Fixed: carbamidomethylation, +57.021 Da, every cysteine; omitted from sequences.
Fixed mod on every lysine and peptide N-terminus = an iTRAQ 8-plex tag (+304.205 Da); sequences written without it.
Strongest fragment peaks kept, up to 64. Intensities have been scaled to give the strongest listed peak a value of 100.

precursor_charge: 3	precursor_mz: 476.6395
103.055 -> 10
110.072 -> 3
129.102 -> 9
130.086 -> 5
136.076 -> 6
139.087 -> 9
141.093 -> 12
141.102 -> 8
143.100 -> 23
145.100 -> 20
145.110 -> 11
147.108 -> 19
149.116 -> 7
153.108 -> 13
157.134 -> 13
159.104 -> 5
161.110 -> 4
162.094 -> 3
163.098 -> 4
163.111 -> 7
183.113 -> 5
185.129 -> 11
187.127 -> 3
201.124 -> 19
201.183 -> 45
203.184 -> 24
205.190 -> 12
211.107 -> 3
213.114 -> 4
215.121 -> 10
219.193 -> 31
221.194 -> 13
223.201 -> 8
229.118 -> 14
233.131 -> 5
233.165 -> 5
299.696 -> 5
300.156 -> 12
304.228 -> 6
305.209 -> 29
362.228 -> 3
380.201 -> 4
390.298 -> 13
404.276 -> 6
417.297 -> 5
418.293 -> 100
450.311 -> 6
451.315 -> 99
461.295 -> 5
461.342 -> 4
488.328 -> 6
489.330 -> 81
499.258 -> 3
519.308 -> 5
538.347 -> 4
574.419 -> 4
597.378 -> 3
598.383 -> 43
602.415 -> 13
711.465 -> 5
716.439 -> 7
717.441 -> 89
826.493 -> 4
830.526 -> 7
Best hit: IAIDLFK
Conf.: 99%
Mods: only the fixed ones
Calculated mass: 1426.9009 Da
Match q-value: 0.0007
Protein: Heparin cofactor 2 (SERPIND1, P05546)
Protein positions: 432-438
Observed mass: 1426.897 Da
Order not fixed by the main ion series: none
Identified fragments:
451.315: y1 +K
598.383: y2 +F
299.696: y2 2+
711.465: y3 +L
826.493: y4 +D
418.293: b1 +I
489.330: b2 +A
602.415: b3 +I
717.441: b4 +D
830.526: b5 +L
390.298: a1
461.342: a2
574.419: a3
157.134: internal AI-CO
185.129: internal AI
201.124: internal ID-CO
229.118: internal ID
300.156: internal AID
305.209: cleaved tag

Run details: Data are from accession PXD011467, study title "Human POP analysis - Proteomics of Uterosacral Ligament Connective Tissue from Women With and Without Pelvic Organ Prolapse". The sample derives from Homo sapiens. The study looks for proteins that differ in uterosacral ligament connective tissue between women with pelvic organ prolapse and control women. Tissue from four prolapse patients and four controls was labelled with iTRAQ, and the labelled samples were pooled and analysed together; candidates were checked by western blot. The digestion used trypsin. Acquisition was done on Q Exactive.